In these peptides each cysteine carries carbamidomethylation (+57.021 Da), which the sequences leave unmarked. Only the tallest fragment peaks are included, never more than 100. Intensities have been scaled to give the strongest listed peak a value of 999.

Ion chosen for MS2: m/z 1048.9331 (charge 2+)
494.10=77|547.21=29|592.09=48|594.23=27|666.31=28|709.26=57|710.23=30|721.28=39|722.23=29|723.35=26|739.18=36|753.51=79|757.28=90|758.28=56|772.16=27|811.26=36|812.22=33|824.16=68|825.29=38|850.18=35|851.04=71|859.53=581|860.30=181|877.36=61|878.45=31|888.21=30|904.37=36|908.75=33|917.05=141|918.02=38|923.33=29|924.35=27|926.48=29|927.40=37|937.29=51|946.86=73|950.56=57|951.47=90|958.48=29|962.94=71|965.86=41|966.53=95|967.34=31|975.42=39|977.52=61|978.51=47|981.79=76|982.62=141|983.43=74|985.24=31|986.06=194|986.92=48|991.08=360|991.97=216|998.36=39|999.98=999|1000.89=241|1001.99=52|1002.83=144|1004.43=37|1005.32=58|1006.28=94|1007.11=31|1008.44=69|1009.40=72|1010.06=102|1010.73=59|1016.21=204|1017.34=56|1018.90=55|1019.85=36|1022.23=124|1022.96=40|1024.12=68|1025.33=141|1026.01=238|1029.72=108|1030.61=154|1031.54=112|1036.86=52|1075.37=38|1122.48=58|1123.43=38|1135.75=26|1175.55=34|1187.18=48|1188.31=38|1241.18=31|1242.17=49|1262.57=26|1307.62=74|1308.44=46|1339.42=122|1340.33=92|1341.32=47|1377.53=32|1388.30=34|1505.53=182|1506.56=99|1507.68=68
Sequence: S(ph)PDPDPTGQNALDDSAASMK
Certainty: 0.90
Mods: phosphorylation on S1
Molecular formula: C81H130N23O38PS
Mass error: +5.3 ppm
Explained intensity: 32%
From protein: Aftiphilin (Aftph, Q80WT5)
Precursor neutral mass: 2095.852 Da
Residues whose order the peaks leave open: S1-P2, P4-D5, P6-T7, G8-Q9, L12-D13, S15-K20
Identified fragments: b5-H3PO4 (494.10), b5 (592.09), y6 (594.23), y7 (709.26), y7 M+1 (710.23), b7-H2O (772.16), y17^2 (859.53), b9-H3PO4 (877.36), b9-H3PO4 M+1 (878.45), y18^2 (917.05), y9 (937.29), b9 (975.42), prec-H3PO4^2 (999.98), y10 (1008.44), y11 (1122.48), y11 M+1 (1123.43), b12-H3PO4 (1175.55), y13 (1307.62), y13 M+1 (1308.44), y15 (1505.53), y15 M+1 (1506.56)

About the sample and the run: The sample originates from Mus musculus. Conditions of this sample: material: hippocampus; time: 9 months of age; extract: TiO2-enriched phosphopeptides. The proteins had been digested by trypsin. Data were collected with CID fragmentation on LTQ Orbitrap Elite. Fragment tolerance: 0.5 m/z.